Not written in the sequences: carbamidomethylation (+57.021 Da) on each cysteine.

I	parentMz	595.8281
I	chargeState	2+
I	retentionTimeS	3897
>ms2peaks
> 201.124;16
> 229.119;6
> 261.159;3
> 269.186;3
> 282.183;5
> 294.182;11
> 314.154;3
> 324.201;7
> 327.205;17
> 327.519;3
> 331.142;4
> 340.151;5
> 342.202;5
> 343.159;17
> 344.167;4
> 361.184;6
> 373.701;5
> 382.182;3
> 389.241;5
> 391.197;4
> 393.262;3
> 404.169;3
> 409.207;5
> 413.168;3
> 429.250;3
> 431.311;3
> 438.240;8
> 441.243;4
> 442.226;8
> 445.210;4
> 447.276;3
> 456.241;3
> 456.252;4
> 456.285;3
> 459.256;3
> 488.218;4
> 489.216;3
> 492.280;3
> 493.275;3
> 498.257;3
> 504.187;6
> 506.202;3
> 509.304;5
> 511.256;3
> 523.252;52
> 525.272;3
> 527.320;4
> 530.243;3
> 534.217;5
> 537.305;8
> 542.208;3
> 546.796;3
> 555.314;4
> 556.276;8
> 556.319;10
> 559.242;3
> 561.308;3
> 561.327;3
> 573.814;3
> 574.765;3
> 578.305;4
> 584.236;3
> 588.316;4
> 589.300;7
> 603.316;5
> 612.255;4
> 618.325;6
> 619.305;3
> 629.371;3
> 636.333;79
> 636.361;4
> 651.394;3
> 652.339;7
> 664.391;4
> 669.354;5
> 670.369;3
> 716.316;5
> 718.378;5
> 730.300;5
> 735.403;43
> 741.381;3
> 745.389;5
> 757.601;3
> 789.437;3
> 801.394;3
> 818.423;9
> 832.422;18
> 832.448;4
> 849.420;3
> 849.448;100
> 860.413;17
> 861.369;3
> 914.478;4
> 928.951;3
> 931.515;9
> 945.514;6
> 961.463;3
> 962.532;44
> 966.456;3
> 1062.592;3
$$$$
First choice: EVINVLNDFK
Probability: 0.99
Modifications: none; Chemical formula: C54H87N13O17; Precursor error: +6.2 ppm; Cleavages seen: 7 of 9; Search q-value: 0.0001; Precursor neutral mass: 1189.642 Da; Order taken from the database: E1-V2, F9-K10
Ions assigned:
294.18	y2+
409.21	y3+
523.25	y4+
636.33	y5+
735.40	y6+
849.45	y7+
962.53	y8+
229.12	b2+
342.20	b3+
456.24	b4+
555.31	b5+
391.20	y3-H2O+
618.33	y5-H2O+
619.31	y5-NH3+
718.38	y6-NH3+
832.42	y7-NH3+
945.51	y8-NH3+
438.24	b4-H2O+
537.31	b5-H2O+
201.12	a2+
527.32	a5+
327.21	internal VIN
343.16	internal LND
441.24	internal NVLN

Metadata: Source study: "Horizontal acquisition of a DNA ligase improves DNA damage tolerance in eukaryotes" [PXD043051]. Taxonomy: Adineta vaga. Sample details: material: whole animal soluble protein extract. enzyme=trypsin. Acquisition instrument: timsTOF Pro.